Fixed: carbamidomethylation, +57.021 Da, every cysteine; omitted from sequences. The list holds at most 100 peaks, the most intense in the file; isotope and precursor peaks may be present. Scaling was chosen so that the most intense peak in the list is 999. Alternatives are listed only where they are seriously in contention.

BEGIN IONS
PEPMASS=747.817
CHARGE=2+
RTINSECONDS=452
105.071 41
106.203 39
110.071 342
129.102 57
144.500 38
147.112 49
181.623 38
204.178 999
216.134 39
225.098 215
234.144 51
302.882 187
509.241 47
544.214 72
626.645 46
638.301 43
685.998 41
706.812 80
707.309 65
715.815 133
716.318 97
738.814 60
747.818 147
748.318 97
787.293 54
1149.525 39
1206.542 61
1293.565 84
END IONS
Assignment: HSGDFGADAQGAM[Oxidation]SK 0.90
PTMs: oxidation on M13 | Elemental formula: C60H91N19O24S | Calculated monoisotopic mass: 1493.6205 Da | Bond coverage: 6 of 14 | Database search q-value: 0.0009 | Protein: Myoglobin (Mb, P04247) | Residues: 120-134 | Precursor neutral mass: 1493.619 Da | Residues the ladder does not order: H1-S2, G3-F5, G6-D8, A9-Q10, G11-M13
Ions assigned:
  110.071 imm H
  129.102 y1-18
  147.112 y1
  216.134 y2-18
  225.098 b2
  234.144 y2
  509.241 y5
  544.214 b5
  715.815 precursor-64(2+)
  716.318 precursor-64(2+) 13C
  738.814 precursor-18(2+)
  747.818 precursor(2+)
  748.318 precursor(2+) 13C
  787.293 b8
  1206.542 y13-64
  1293.565 y14-64

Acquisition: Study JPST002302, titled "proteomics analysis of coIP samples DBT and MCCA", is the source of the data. Material from Mus musculus was analysed. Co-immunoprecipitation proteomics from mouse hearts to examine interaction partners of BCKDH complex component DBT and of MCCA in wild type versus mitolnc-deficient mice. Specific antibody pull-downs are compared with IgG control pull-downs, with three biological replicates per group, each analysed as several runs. The sample: treatment: IgG control pull-down. The proteins had been digested by trypsin. Precursors were fragmented using HCD; instrument: Q Exactive.